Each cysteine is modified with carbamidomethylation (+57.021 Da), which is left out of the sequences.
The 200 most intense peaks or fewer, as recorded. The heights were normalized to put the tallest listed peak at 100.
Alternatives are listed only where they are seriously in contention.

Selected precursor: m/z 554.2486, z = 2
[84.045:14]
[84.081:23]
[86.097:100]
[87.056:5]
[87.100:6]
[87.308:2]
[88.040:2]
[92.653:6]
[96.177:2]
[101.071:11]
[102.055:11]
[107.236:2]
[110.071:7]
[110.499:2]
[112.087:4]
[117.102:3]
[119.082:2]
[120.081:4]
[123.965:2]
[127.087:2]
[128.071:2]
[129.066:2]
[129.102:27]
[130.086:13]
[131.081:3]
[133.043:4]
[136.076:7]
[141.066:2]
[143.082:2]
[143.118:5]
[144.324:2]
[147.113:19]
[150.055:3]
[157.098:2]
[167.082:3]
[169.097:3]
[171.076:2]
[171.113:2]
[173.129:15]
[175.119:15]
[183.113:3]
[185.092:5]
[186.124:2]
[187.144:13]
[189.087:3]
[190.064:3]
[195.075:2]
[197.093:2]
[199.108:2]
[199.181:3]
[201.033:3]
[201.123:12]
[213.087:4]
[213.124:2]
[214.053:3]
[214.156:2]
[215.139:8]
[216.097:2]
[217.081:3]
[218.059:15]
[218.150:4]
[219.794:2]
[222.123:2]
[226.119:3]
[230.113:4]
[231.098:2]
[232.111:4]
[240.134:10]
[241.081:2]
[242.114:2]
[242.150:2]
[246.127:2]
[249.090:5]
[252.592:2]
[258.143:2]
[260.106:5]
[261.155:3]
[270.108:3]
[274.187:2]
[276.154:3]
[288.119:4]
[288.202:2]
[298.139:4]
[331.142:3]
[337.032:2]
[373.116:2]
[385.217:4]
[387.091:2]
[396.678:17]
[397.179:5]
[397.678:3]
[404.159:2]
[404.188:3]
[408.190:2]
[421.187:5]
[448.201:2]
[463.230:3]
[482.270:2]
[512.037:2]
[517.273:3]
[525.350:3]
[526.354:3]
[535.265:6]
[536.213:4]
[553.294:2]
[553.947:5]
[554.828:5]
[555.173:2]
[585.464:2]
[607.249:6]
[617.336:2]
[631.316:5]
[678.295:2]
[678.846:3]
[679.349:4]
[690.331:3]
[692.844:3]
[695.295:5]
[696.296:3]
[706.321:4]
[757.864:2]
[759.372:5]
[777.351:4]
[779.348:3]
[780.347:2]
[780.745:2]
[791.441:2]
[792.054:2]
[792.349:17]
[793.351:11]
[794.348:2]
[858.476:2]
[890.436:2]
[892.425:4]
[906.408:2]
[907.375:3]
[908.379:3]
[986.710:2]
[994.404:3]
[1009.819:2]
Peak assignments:
mz,ion
147.11,y1 +K
261.16,y2 +N
421.19,y3 +C
536.21,y4 +D
607.25,y5 +A
706.32,y6 +V
777.35,y7 +A
890.44,y8 +L
218.06,b2 +GC
331.14,b3 +L
129.10,y1-H2O
130.09,y1-NH3
404.16,y3-NH3
190.06,a2
242.15,internal AVA
84.08,imm K-NH3
86.10,imm L/I
87.06,imm N
88.04,imm D
133.04,imm C(cam)
87.10,imm L/I iso1
Peptide matches:
1. GCLAVADCNK: 99%
Modified residues: only the fixed ones
Chemical formula: C43H74N14O16S2
Theoretical neutral mass: 1106.4849 Da
Backbone bonds with an ion: 8 of 9
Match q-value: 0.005
From protein: Lymphocyte antigen-6, epidermis (spaca4l, A0A671X4Y4)
Position in protein: 64-73
Protein's organism: Sparus aurata
Precursor neutral mass: 1106.483 Da
Probable second peptide in the scan: ISDPCCTVR (2+, m/z 554.25): y1 175.12, b2 201.12, y2 274.19, y4 535.27, y5 695.30, y6 792.35, y7 907.38, y8 994.40

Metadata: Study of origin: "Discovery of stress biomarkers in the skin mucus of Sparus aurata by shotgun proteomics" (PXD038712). Organism(s): Sparus aurata. Proteolytic enzyme: trypsin. Spectrometer: Q Exactive.